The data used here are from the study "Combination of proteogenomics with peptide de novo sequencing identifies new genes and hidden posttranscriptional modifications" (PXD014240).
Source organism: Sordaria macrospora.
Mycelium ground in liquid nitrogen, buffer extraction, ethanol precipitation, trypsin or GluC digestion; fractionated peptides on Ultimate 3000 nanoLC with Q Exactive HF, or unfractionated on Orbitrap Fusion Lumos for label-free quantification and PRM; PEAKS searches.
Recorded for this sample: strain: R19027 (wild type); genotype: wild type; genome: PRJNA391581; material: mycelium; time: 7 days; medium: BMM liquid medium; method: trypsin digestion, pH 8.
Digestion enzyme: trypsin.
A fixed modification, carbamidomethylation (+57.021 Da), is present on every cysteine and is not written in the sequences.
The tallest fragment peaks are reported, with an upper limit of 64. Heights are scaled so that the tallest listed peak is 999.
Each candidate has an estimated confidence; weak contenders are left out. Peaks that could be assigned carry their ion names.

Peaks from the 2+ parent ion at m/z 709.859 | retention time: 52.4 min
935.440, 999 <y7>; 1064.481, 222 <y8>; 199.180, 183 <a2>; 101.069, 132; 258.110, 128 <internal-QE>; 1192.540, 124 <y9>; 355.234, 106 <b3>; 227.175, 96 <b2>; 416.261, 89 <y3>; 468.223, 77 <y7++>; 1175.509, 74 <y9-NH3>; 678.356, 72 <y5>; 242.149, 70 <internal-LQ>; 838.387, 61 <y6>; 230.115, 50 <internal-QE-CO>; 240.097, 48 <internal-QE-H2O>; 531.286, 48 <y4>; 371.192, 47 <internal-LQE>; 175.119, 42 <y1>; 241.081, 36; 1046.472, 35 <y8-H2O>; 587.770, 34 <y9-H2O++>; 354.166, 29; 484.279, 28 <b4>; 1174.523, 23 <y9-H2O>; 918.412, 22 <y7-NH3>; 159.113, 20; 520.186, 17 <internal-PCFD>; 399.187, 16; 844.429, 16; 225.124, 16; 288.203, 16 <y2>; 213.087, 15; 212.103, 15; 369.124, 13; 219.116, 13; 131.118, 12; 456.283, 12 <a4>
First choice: ILQEPCFDQLR (near certain)
Monoisotopic mass: 1417.7024 Da
Intensity explained: 89%
Measured neutral mass: 1417.703 Da
Peptide ends: one end was not made by the enzyme
Residues the ladder does not order: none